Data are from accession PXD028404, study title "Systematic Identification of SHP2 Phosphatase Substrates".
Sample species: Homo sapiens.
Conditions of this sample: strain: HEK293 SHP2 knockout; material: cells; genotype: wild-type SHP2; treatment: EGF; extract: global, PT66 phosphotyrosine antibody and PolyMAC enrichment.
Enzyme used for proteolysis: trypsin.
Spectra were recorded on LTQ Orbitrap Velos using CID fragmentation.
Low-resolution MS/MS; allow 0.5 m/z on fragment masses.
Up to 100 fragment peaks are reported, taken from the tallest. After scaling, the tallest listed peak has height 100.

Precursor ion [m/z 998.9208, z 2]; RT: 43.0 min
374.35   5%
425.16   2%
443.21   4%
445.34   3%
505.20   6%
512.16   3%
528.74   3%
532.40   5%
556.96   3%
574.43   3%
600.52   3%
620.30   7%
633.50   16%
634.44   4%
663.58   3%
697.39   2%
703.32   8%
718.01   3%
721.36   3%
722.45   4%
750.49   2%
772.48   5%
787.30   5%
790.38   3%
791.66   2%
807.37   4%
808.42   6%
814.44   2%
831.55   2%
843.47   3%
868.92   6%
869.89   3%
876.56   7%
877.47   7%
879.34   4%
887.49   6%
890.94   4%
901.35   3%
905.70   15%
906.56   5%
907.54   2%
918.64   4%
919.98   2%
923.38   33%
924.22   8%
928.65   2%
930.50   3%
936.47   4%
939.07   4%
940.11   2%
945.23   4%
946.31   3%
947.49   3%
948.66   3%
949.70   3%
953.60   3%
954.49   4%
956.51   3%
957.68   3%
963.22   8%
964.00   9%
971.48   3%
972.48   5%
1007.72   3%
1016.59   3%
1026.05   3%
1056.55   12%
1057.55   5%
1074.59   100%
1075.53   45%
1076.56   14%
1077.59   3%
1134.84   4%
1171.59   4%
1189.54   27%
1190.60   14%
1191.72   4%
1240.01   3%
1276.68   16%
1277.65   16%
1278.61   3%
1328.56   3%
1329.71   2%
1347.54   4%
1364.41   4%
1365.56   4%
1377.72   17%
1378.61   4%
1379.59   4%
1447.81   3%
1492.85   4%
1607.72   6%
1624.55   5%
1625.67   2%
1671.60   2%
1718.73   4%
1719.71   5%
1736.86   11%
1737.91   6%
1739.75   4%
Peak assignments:
374.35	y4
445.34	y5
532.40	y6
633.50	y7
876.56	y8
1074.59	y10
1189.54	y11
1276.68	y12
1377.72	y13
1492.85	y14
1607.72	y15
505.20	b4
620.30	b5
721.36	b6
808.42	b7
923.38	b8
1056.55	y10-H2O
1171.59	y11-H2O
703.32	b6-H2O
790.38	b7-H2O
1736.86	y16 or b15
634.44	y7 iso1
924.22	b8 iso1
1075.53	y10 iso1
1190.60	y11 iso1
1277.65	y12 iso1
1378.61	y13 iso1
Candidates, best first: {"FLEDDTSDPTY[Phospho]TSALGGK": "99%"}
Modified residues: phosphorylation on Y11
Elemental formula: C83H126N19O36P
Mass error: -4.0 ppm
Matched intensity: 58%
Bonds covered: 11 of 17
Source protein: Ephrin type-B receptor 2 (EPHB2, P29323)
Taxon: Homo sapiens
Order not shown by the fragments: F1-E3, P9-T10, L15-K18